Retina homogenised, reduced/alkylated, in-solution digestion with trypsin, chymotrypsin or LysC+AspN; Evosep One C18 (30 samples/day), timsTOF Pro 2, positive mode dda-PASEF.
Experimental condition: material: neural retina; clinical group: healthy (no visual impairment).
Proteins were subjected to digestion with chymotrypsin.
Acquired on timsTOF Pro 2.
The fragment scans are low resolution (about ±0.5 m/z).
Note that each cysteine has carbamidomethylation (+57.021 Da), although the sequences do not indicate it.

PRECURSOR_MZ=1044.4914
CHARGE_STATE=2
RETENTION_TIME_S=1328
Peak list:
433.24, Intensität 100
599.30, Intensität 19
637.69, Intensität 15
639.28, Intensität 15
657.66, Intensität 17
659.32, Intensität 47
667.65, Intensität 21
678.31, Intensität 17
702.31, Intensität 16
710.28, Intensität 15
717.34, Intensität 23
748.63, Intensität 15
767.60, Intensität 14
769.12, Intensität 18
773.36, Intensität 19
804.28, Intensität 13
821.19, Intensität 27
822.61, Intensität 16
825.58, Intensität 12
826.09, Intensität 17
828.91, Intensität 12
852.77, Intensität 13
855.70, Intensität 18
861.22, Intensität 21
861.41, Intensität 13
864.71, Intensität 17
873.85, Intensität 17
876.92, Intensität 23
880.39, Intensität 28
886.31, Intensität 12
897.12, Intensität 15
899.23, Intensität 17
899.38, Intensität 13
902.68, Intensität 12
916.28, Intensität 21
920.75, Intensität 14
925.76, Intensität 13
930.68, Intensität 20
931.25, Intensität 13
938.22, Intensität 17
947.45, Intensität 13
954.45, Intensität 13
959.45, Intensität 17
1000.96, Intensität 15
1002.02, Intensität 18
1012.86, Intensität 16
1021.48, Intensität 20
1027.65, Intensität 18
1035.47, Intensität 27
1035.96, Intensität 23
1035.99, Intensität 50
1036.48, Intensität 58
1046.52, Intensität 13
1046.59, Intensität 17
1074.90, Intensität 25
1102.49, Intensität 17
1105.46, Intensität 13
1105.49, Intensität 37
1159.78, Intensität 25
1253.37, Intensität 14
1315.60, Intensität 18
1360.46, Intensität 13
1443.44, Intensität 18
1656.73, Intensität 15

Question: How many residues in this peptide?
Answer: 21 residues in total.

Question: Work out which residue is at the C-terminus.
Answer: Tyrosine, written Y.

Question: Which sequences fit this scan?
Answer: IGGNQEGSHPQPLGGPEPGPY
Match probability: 0.99
Close rivals: none close

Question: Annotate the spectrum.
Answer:
433.24  y4+
599.30  b6+
639.28  b7-NH3+
659.32  y6+
773.36  y8+
880.39  b9+
886.31  y9+
959.45  b10-H2O+ or y19++
1035.99  precursor-H2O++
1036.48  precursor-NH3++
1105.49  b11+
1315.60  b13+